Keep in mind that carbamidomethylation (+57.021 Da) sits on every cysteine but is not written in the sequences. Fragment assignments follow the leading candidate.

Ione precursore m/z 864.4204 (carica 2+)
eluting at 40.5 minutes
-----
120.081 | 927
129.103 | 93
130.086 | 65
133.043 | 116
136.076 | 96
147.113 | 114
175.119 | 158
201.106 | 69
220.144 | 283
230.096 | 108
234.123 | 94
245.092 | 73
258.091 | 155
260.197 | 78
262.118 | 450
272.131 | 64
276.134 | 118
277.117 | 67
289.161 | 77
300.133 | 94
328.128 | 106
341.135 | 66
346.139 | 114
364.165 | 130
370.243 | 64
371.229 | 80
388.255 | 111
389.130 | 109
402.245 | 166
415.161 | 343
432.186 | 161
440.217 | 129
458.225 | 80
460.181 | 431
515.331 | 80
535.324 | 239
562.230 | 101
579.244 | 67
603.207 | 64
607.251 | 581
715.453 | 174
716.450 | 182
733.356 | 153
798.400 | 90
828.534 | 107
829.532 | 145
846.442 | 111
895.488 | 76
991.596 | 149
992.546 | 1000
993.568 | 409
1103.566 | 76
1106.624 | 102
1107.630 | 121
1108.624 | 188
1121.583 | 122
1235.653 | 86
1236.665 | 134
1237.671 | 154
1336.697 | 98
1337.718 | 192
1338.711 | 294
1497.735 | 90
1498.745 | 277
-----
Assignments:
immonium F: 120.081
y_1-H2O: 129.103
y_1-NH3: 130.086
y_1: 147.113
y_2: 260.197
b_3-H2O: 328.128
b_3: 346.139
y_3-H2O: 370.243
y_3-NH3: 371.229
y_3: 388.255
a_4: 432.186
internal PSSSV: 458.225
b_4: 460.181
y_4: 535.324
b_5: 607.251
y_8: 895.488
y_9: 992.546
y_10-H2O: 1103.566
y_10: 1121.583
Rank 1: [Gln->pyro-Glu]-QSFNFEPSSSVFQIK
How sure: 0.99
Also possible: none close
Modifications: cyclisation to pyroglutamate on the N-terminus | Formula: C80H114N18O25 | Precursor error: +3.5 ppm | Matched intensity: 41% | Backbone bonds with an ion: 9 of 14 | Species: Plasmodium falciparum | Stretches of unproven order: Q1-F3, S8-V11

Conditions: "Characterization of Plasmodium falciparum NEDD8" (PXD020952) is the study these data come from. The sample comes from Plasmodium falciparum D10. The sample: strain: D10; material: asexual erythrocytic stage parasites (saponin-isolated); genotype: expressing HA-tagged PfNEDD8; treatment: anti-HA immunoprecipitation; medium: RPMI1640-albumax in human erythrocytes; time: asynchronous culture; extract: anti-HA immunoprecipitate, in-gel trypsin digest. For digestion, trypsin was used. Fragmentation was carried out by HCD, with Q Exactive HF as the instrument.